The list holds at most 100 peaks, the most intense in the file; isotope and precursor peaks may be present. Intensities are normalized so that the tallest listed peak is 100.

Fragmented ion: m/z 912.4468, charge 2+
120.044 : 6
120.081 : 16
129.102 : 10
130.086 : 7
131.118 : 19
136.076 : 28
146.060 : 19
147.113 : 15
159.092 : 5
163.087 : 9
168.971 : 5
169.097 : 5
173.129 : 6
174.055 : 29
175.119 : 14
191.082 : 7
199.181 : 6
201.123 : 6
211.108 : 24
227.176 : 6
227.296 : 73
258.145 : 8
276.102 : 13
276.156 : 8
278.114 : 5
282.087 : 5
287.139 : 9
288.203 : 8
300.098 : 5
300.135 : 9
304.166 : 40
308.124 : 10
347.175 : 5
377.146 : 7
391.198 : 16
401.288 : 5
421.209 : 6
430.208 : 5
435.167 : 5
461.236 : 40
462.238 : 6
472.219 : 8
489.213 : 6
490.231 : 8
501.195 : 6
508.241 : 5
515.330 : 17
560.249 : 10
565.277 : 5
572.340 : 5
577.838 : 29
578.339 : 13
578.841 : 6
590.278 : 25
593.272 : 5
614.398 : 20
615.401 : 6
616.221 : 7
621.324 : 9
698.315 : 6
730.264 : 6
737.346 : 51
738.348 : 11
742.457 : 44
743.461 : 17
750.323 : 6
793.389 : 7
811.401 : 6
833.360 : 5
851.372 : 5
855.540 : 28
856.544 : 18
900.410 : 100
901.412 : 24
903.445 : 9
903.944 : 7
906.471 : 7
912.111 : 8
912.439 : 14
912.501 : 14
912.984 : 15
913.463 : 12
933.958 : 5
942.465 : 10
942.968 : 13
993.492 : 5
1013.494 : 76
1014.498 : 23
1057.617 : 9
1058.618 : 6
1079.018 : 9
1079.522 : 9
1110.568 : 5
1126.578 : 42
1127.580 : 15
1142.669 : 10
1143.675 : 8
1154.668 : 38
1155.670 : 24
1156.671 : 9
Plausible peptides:
1. LW[Trp->Kynurenin]SGYSLLYFEGQEK, probable
Mods: oxidation to kynurenine on W2
Precursor error: +0.7 ppm
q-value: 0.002
Protein: Collagen alpha-2(IV) chain (COL4A2, P08572)
Position in protein: 1511-1525
Species: Homo sapiens
Neutral mass: 1822.879 Da
Order taken from the database: L1-W2, G4-S6, G12-Q13
Fragment ions: 120.081 (immonium F) | 129.102 (y(1)-H2O) | 130.086 (y(1)-NH3) | 136.076 (immonium Y) | 147.113 (y(1)) | 159.092 (immonium W) | 173.129 (int SL-CO) | 199.181 (int LL-CO) | 201.123 (int SL) | 227.176 (int LL) | 258.145 (y(2)-H2O) | 276.156 (y(2)) | 278.114 (int W[Trp->Kynurenin]S) | 304.166 (b(2)) | 308.124 (int SGY) | 391.198 (b(3)) | 421.209 (int GYSL) | 430.208 (b(4)-H2O) | 461.236 (y(4)) | 462.238 (y(4) iso1) | 590.278 (y(5)) | 593.272 (b(5)-H2O) | 698.315 (b(6)) | 737.346 (y(6)) | 738.348 (y(6) iso1) | 793.389 (b(7)-H2O) | 811.401 (b(7)) | 900.410 (y(7)) | 901.412 (y(7) iso1) | 903.445 (precursor-H2O²⁺) | 903.944 (precursor-H2O²⁺ iso1) | 906.471 (b(8)-H2O) | 1013.494 (y(8)) | 1014.498 (y(8) iso1) | 1126.578 (y(9)) | 1127.580 (y(9) iso1)

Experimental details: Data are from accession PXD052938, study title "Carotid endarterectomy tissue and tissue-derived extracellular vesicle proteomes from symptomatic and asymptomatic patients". Taxonomy: Homo sapiens. Carotid endarterectomy specimens from symptomatic and asymptomatic patients were dissected into the maximally diseased plaque zone and adjacent marginal zones. Extracellular vesicles were isolated from each region and profiled by label-free proteomics alongside a subset of intact tissues. The aim is to see how the plaque vesicle proteome differs by symptom status and tissue region. The proteins had been digested by trypsin. How were the spectra acquired? On Orbitrap Exploris 480, using HCD.